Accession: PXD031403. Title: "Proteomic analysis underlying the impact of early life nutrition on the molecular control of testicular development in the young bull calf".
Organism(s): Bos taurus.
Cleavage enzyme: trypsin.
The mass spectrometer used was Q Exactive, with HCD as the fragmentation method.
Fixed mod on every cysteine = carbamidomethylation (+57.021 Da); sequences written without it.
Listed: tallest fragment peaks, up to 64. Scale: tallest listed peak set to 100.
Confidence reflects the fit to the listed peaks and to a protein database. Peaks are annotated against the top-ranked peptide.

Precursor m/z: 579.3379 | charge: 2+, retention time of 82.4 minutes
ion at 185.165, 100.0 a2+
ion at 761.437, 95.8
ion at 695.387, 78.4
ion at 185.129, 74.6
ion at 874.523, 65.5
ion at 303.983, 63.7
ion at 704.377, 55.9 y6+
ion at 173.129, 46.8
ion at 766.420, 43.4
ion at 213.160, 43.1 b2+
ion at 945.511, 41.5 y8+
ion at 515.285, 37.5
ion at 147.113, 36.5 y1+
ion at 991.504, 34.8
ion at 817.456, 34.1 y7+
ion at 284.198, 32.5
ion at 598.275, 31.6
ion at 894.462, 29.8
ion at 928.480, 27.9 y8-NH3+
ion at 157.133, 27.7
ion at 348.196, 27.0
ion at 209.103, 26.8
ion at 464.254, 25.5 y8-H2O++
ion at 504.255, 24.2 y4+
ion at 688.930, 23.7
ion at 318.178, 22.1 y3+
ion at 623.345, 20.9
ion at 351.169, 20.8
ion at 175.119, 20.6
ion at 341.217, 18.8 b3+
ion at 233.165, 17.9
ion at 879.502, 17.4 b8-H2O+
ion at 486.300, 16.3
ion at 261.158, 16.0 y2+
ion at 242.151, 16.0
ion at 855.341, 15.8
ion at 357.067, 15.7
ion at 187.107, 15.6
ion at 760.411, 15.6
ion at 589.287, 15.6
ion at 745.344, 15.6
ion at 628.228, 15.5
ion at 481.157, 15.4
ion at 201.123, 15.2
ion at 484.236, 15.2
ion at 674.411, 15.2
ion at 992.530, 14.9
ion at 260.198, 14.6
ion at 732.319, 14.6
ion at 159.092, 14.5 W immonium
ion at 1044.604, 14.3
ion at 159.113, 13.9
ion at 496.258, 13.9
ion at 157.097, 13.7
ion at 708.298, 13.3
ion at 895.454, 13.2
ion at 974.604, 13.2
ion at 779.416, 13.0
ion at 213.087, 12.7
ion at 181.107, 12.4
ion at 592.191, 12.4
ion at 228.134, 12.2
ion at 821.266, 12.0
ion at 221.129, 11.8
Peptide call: VLQISLWGNK [firm]
Modifications: none | Theoretical neutral mass: 1156.6604 Da | Explained intensity: 28% | Bond coverage: 7 of 9 | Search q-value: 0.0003 | Source protein: Damage-control phosphatase ARMT1 (ARMT1, A3KMX8) | Taxon: Bos taurus | Measured neutral mass: 1156.661 Da | Residues whose order the peaks leave open: V1-L2, S5-L6
Probably mixed in: LAVISATEILK, 2+, precursor 579.36. Ions: b2+ 185.129, y2+ 260.198, b3+ 284.198, y6+ 674.411, y7+ 761.437, y8+ 874.523